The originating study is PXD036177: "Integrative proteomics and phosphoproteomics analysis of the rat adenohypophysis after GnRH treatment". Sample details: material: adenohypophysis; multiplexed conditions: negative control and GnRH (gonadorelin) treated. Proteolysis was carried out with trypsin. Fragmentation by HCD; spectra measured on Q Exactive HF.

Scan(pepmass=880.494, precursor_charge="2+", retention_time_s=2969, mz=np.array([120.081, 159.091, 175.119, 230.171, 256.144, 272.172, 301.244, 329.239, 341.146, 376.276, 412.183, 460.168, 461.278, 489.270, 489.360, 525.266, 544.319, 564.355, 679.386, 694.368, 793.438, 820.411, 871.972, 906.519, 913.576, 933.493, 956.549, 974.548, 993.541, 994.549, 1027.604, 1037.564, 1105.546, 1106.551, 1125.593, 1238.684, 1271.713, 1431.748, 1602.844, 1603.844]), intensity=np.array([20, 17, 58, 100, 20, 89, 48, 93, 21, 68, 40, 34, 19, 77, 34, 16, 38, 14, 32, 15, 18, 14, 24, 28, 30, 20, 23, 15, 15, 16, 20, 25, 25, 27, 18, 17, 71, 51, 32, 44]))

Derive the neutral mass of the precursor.
Evaluating 2 × (m/z − 1.00728) gives 1758.973 Da.

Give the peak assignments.
y1 +R = 175.119, y5 = 544.319, y9 = 956.549, y10 +A = 1027.604, y12 +PF = 1271.713, y13 +C(cam) = 1431.748, b1 +(tmt)-V = 329.239, b2 +C(cam) = 489.270, b7 = 974.548, a1 = 301.244, a2 = 461.278, precursor-NH3^2 = 871.972, immonium F = 120.081, whole tag = 230.171

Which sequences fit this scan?
(tmt)-VC(cam)PFAGILENGVVR
How sure: secure

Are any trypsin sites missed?
No missed sites.

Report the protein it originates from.
Beta-2-glycoprotein 1 (Apoh, P26644), residues 35 to 48.

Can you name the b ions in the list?
b1, b2 and b7.

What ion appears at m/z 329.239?
The signal at m/z 329.239 is annotated b1: the first residue (V), charge 1+.